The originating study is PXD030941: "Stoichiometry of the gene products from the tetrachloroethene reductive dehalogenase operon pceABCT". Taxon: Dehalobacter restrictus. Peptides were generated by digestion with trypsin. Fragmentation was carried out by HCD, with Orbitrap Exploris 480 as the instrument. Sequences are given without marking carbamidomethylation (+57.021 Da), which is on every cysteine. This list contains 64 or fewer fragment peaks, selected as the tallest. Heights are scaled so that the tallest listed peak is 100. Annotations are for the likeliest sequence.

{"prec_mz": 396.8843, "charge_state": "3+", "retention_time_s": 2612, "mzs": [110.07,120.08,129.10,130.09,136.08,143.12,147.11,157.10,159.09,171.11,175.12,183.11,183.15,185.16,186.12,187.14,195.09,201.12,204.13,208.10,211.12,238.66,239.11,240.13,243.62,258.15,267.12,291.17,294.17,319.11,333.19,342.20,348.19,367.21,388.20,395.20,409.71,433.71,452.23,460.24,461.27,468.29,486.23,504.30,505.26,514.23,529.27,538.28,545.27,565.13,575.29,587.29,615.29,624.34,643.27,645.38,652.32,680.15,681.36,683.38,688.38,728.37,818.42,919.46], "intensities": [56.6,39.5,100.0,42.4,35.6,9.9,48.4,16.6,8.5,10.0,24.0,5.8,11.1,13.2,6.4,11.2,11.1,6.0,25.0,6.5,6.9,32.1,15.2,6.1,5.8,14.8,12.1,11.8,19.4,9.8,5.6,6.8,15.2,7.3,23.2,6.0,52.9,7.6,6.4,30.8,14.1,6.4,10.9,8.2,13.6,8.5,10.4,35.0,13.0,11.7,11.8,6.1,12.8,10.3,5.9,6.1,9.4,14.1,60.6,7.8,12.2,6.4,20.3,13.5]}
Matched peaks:
| m/z | ion |
|---|---|
| 147.11 | y1 +K |
| 204.13 | y2 +G |
| 291.17 | y3 +S |
| 348.19 | y4 +G |
| 461.27 | y5 +L |
| 624.34 | y6 +Y |
| 681.36 | y7 +G |
| 818.42 | y8 +H |
| 409.71 | y8²⁺ |
| 919.46 | y9 +T |
| 460.24 | y9²⁺ |
| 538.28 | y11²⁺ +GV |
| 171.11 | b2 +IG |
| 728.37 | b7 |
| 129.10 | y1-H2O |
| 130.09 | y1-NH3 |
| 186.12 | y2-H2O |
| 529.27 | y11-H2O²⁺ |
| 143.12 | a2 |
| 157.10 | int. GV |
| 183.11 | int. VT-H2O |
| 195.09 | int. HG |
| 201.12 | int. VT |
| 211.12 | int. TH-CO |
| 239.11 | int. TH |
| 240.13 | int. GVT-H2O |
| 258.15 | int. GVT |
| 395.20 | int. GVTH |
| 110.07 | imm H |
| 136.08 | imm Y |
ID: IGVTHGYLGSGK, secure
Formula: C53H85N15O16; Monoisotopic mass: 1187.6299 Da; Precursor error: +1.0 ppm; Explained intensity: 63%; Backbone bonds with an ion: 11 of 11; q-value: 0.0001; Source protein: Phosphoesterase (GQ588_06610, A0A857DHF4); Organism: Dehalobacter restrictus; Stretches of unproven order: none